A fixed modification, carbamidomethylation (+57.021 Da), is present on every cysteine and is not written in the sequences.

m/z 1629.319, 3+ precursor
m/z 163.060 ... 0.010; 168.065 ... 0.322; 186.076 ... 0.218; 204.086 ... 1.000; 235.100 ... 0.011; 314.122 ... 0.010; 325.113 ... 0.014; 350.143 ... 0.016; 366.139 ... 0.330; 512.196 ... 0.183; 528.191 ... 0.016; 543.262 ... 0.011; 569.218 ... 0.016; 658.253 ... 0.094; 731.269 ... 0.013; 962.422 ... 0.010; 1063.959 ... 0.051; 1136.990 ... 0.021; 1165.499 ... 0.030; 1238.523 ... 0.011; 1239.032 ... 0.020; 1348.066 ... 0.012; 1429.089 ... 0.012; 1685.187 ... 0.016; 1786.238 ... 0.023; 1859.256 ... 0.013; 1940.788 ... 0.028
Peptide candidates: unassigned
Neutral mass: 4884.935 Da

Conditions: The peptides come from proteins digested with trypsin. Fragmentation used: HCD.